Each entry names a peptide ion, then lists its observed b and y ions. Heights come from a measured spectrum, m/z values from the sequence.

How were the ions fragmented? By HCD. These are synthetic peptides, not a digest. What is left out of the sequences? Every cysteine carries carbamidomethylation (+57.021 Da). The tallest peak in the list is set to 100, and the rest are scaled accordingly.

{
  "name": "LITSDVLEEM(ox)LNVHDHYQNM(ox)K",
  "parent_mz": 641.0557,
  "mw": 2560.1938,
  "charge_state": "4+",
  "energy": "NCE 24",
  "mz": [147.113,227.175,328.223,408.191,530.282,544.733,564.249,607.263,629.350,644.957,651.288,677.980,699.313,707.830,716.323,742.435,745.333,779.016,781.348,816.711,836.372,845.869,871.477,910.391,966.933,1016.467,1073.980,1117.496],
  "intensity": [3.9,43.4,3.9,1.3,2.6,5.3,1.3,2.6,30.3,9.2,10.5,6.6,1.3,9.2,9.2,2.6,14.5,100.0,13.2,6.6,2.6,21.1,1.3,43.4,39.5,7.9,10.5,3.9],
  "ann": ["y1","b2","b3","y3","b5","y8++","y13+++","y14+++","b6","y15+++","y10++","y16+++","y5","y11++","y17+++","b7","y18+++","y19+++","y12++","y20+++","y6","y13++","b8","y14++","y15++","y16++","y17++","y18++"]
}

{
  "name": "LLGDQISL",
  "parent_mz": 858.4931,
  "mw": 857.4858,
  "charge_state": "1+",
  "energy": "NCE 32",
  "mz": [219.134,227.175,284.197,332.218,399.224,527.282,640.366,727.398,745.409],
  "intensity": [13.2,53.9,7.7,4.4,38.5,100.0,28.6,13.2,4.4],
  "ann": ["y2","b2","b3","y3","b4","b5","b6","b7","y7"]
}

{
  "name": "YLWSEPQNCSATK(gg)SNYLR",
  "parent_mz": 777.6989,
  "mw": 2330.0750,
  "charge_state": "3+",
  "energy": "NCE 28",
  "mz": [175.119,277.155,288.203,451.266,463.234,498.267,550.266,565.309,652.341,657.317,679.309,714.338,826.894,891.415,894.479,934.931,995.527,1027.971,1066.564,1153.596,1313.627,1427.670,1652.781],
  "intensity": [6.0,13.0,2.0,3.0,2.0,3.0,2.0,4.0,12.0,2.0,2.0,4.0,100.0,5.0,6.0,12.0,9.0,21.0,7.0,9.0,8.0,7.0,2.0],
  "ann": ["y1","b2","y2","y3","b3","y7++","b4","y4","y5","y10++","b5","y11++","y13++","y14++","y6","y15++","y7","y16++","y8","y9","y10","y11","y13"]
}

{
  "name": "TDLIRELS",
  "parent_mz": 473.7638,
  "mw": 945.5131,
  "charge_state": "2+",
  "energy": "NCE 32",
  "mz": [106.050,217.082,219.134,330.166,504.278,599.351,617.362,728.394,730.446,845.473],
  "intensity": [14.0,47.0,11.0,9.0,35.0,16.0,62.0,28.0,100.0,48.0],
  "ann": ["y1","b2","y2","b3","y4","b5","y5","b6","y6","y7"]
}

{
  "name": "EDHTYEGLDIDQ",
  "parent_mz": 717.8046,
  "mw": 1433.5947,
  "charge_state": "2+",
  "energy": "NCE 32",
  "mz": [147.076,245.077,262.103,375.187,382.136,473.201,483.183,490.214,530.715,646.247,775.289,832.311,945.395,1060.422,1173.506,1288.533],
  "intensity": [69.0,30.0,100.0,4.0,19.0,2.0,32.0,2.0,4.0,19.0,34.0,32.0,22.0,95.0,15.0,13.0],
  "ann": ["y1","b2","y2","y3","b3","b8++","b4","y4","b9++","b5","b6","b7","b8","b9","b10","b11"]
}

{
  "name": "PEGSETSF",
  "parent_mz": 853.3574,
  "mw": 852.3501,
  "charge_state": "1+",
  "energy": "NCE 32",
  "mz": [227.103,284.124,354.166,371.156,500.199,601.246,688.278],
  "intensity": [93.0,95.0,21.0,87.0,100.0,36.0,34.0],
  "ann": ["b2","b3","y3","b4","b5","b6","b7"]
}

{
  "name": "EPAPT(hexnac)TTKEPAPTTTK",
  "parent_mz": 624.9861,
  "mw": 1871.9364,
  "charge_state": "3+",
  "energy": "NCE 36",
  "mz": [147.113,227.103,248.160,349.208,358.203,547.309,587.819,618.346,715.398,844.441,972.536,1073.584,1174.631],
  "intensity": [15.0,8.0,21.0,8.0,4.0,100.0,9.0,12.0,86.0,15.0,16.0,9.0,8.0],
  "ann": ["y1","b2","y2","y3","y7++","y5","y11++","y6","y7","y8","y9","y10","y11"]
}

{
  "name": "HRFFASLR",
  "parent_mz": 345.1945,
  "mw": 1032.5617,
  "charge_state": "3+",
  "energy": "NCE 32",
  "mz": [147.587,175.119,221.121,288.203,294.167,294.656,330.174,373.690,375.235,441.236,446.272,448.759,588.304,593.341,659.341,740.409],
  "intensity": [43.0,70.0,22.0,26.0,60.0,16.0,10.0,5.0,100.0,20.0,87.0,35.0,21.0,24.0,5.0,12.0],
  "ann": ["b2++","y1","b3++","y2","b2","b4++","b5++","b6++","y3","b3","y4","y7++","b4","y5","b5","y6"]
}

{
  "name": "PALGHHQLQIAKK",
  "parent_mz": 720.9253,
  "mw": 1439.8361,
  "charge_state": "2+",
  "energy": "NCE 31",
  "mz": [147.113,169.097,275.208,282.181,346.245,459.329,476.262,483.298,491.764,548.307,551.828,580.338,583.825,587.388,613.320,636.880,647.873,672.399,700.472,741.379,828.530,854.463,965.589,982.522,1095.606,1102.648,1159.669,1166.643,1294.738],
  "intensity": [12.0,30.0,52.0,12.0,50.0,9.0,45.0,8.0,100.0,54.0,20.0,32.0,66.0,8.0,31.0,90.0,49.0,35.0,11.0,30.0,29.0,29.0,77.0,49.0,66.0,13.0,28.0,80.0,8.0],
  "ann": ["y1","b2","y2","b3","y3","y4","b5","y8++","b9++","b10++","y9++","y10++","b11++","y5","b6","y11++","b12++","y12++","y6","b7","y7","b8","y8","b9","b10","y9","y10","b11","b12"]
}

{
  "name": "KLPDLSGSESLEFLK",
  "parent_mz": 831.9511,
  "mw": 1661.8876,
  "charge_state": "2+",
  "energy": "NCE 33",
  "mz": [147.113,242.186,260.197,407.265,454.266,536.308,628.822,649.392,702.356,711.362,736.424,767.904,865.467,927.478,952.499,1009.520,1014.510,1096.552,1127.594,1209.636,1256.637,1324.663,1403.705,1421.716,1516.789,1534.800],
  "intensity": [35.6,37.8,31.1,40.0,8.9,22.2,4.4,11.1,20.0,100.0,26.7,13.3,13.3,2.2,15.6,55.6,6.7,91.1,4.4,46.7,15.6,37.8,15.6,97.8,2.2,6.7],
  "ann": ["y1","b2","y2","y3","b4","y4","b12++","y5","b13++","y13++","y6","y14++","y7","b9","y8","y9","b10","y10","b11","y11","b12","y12","b13","y13","b14","y14"]
}

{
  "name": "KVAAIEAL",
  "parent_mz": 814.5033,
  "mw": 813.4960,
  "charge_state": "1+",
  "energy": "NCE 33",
  "mz": [132.102,203.139,228.171,299.208,332.182,370.245,483.329,516.303,612.372,683.409],
  "intensity": [8.0,4.0,11.0,34.0,11.0,68.0,100.0,4.0,68.0,59.0],
  "ann": ["y1","y2","b2","b3","y3","b4","b5","y5","b6","b7"]
}

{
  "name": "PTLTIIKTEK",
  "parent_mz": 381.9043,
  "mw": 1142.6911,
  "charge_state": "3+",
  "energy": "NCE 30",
  "mz": [147.113,199.108,276.155,309.695,312.192,366.237,377.203,413.239,416.761,473.303,505.298,523.826,526.324,618.382,639.408,731.466,832.514,945.598],
  "intensity": [59.0,32.0,22.0,10.0,21.0,8.0,97.0,66.0,31.0,9.0,93.0,22.0,15.0,90.0,4.0,47.0,100.0,4.0],
  "ann": ["y1","b2","y2","y5++","b3","y6++","y3","b4","y7++","y8++","y4","y9++","b5","y5","b6","y6","y7","y8"]
}

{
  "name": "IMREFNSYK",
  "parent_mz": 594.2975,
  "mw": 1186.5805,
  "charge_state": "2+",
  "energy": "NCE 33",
  "mz": [147.113,310.176,396.197,397.208,401.233,439.713,511.251,530.276,677.344,791.387,878.419,943.463,1041.482,1074.504],
  "intensity": [99.0,67.0,6.0,19.0,14.0,6.0,6.0,10.0,21.0,60.0,100.0,7.0,34.0,17.0],
  "ann": ["y1","y2","b6++","y3","b3","b7++","y4","b4","b5","b6","b7","y7","b8","y8"]
}

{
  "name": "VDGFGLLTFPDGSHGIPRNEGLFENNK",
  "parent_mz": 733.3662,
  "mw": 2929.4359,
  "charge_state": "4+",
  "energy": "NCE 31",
  "mz": [147.113,215.103,261.156,272.124,375.199,419.193,476.214,504.241,542.278,571.289,589.298,590.296,628.638,651.310,659.331,660.989,702.382,704.017,710.012,715.873,743.694,744.384,781.389,803.430,812.913,819.084,821.415,838.091,884.940,942.453,950.498,991.000,1055.521,1064.501,1115.038,1171.580,1317.655],
  "intensity": [5.4,20.7,3.3,29.3,15.2,2.2,2.2,3.3,3.3,4.3,5.4,12.0,2.2,4.3,12.0,79.3,3.3,2.2,37.0,2.2,13.0,18.5,18.5,2.2,7.6,2.2,4.3,5.4,21.7,8.7,1.1,100.0,3.3,21.7,21.7,7.6,5.4],
  "ann": ["y1","b2","y2","b3","y3","b4","b5","y4","y14+++","y15+++","b6","y16+++","y17+++","y5","y11++","y18+++","b7","b20+++","y19+++","y12++","y20+++","y13++","y21+++","b8","y14++","y22+++","y7","y23+++","y16++","y17++","b9","b19++","b20++","y9","y20++","y21++","y11"]
}